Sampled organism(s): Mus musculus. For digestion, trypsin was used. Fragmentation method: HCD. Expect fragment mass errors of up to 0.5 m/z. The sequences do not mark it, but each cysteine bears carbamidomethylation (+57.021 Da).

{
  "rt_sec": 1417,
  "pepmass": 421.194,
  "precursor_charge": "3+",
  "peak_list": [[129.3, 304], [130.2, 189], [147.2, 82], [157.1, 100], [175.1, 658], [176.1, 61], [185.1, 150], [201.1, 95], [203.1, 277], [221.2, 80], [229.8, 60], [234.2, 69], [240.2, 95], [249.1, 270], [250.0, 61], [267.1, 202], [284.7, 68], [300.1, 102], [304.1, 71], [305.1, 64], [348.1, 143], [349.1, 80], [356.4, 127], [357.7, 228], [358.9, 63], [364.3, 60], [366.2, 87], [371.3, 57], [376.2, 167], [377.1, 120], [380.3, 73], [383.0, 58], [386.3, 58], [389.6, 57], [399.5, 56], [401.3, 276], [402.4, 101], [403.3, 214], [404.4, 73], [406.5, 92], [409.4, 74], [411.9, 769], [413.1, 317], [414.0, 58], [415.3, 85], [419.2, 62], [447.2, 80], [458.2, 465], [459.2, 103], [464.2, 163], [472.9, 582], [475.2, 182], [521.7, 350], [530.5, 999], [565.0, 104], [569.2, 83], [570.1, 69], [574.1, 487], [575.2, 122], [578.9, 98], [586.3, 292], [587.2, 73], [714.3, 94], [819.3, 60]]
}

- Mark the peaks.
  175.1 y1, 185.1 b2-H2O, 203.1 b2, 229.8 y4++, 284.7 y5-H2O++, 300.1 b3-H2O, 304.1 y2, 357.7 y6++, 401.3 y3, 402.4 y3 iso1, 415.3 p-H2O+++, 419.2 b4, 458.2 y4, 459.2 y4 iso1, 472.9 y8++, 530.5 y9++, 574.1 y10++, 586.3 y5, 587.2 y5 iso1, 714.3 y6

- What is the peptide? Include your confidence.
  DSDTEKQGPER
Estimated confidence: 0.99